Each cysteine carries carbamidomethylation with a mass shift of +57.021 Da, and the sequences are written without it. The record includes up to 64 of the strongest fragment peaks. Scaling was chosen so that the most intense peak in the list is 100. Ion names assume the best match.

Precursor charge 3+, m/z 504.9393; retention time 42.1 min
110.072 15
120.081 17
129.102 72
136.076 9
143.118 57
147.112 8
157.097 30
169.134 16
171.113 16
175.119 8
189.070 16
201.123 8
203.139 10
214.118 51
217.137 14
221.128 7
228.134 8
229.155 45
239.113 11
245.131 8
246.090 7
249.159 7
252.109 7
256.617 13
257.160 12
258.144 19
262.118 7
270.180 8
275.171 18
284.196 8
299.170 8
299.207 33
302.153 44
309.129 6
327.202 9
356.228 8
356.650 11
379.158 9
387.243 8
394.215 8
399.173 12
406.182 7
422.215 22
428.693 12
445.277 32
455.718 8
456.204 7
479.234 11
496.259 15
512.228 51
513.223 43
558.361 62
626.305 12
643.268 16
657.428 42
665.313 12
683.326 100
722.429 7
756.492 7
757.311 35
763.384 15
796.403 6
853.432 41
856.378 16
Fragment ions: 110.072 imm(H); 129.102 y1-18; 147.112 y1; 239.113 b2; 256.617 b4(2+); 257.160 y2-18; 258.144 y2-17; 270.180 VLG internal; 275.171 y2; 284.196 LGI internal; 299.170 GIQ internal; 379.158 b6(2+); 428.693 b7(2+); 445.277 y4; 512.228 b4; 558.361 y5; 643.268 b5; 657.428 y6; 756.492 y7; 757.311 b6; 856.378 b7
Assignment: HTLCMNVVLGIQK 99%
Chemical formula: C65H113N19O18S2; Bond coverage: 9 of 12; From protein: Uncharacterized protein (PSYICH_LOCUS9930, A0A9P0CXQ2); Residues: 61-73; Taxon: Psylliodes chrysocephalus; Precursor neutral mass: 1511.796 Da; Stretches of unproven order: H1-T2, L3-C4, G10-I11

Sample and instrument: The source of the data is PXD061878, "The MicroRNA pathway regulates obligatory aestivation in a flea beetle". Biological source: Psylliodes chrysocephalus. The sample: material: whole body, adult females (pool of 4). Enzyme: trypsin. Run on Q Exactive, fragmented with HCD.